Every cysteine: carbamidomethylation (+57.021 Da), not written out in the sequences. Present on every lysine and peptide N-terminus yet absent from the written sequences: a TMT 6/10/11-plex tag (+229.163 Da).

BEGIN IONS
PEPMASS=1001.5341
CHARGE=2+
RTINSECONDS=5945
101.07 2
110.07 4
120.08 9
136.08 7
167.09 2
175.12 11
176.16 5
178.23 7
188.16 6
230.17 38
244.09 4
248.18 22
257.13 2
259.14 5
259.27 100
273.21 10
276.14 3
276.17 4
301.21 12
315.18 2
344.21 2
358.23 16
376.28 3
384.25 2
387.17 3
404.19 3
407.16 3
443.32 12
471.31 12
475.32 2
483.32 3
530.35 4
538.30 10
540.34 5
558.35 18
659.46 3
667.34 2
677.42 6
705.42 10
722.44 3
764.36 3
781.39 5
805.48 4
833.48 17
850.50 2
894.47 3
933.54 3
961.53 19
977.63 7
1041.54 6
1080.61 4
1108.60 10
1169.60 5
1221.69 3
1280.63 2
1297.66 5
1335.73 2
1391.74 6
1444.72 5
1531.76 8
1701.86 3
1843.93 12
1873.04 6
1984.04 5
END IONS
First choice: AGLSFQQFINEYVTR
Assignment confidence: 0.99
Modified residues: only the fixed ones; Monoisotopic mass: 2001.0523 Da; Precursor error: +0.7 ppm; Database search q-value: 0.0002; From protein: DNA helicase IV (helD, O32215); Organism: Bacillus subtilis; Measured neutral mass: 2001.054 Da; Residues the ladder does not order: Y12-V13
Fragment annotation:
101.07  Q immonium
120.08  F immonium
136.08  Y immonium
175.12  y1
230.17  intact tag
244.09  int(NE)
257.13  int(QQ)
259.14  y2-NH3
273.21  a1
276.14  int(FQ)
276.17  y2
301.21  b1
358.23  b2
404.19  int(FQQ)
407.16  int(NEY)
443.32  a3
471.31  b3
530.35  a4
538.30  y4
540.34  b4-H2O
558.35  b4
667.34  y5
677.42  a5
705.42  b5
764.36  y6-NH3
781.39  y6
805.48  a6
833.48  b6
894.47  y7
933.54  a7
961.53  b7
1041.54  y8
1080.61  a8
1108.60  b8
1169.60  y9
1221.69  b9
1280.63  y10-NH3
1297.66  y10
1335.73  b10
1444.72  y11
1531.76  y12
1701.86  y14

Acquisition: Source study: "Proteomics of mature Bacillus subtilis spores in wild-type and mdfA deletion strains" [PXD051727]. This sample is of Bacillus subtilis PY79 origin. Enzyme: trypsin. MS used: Orbitrap Fusion.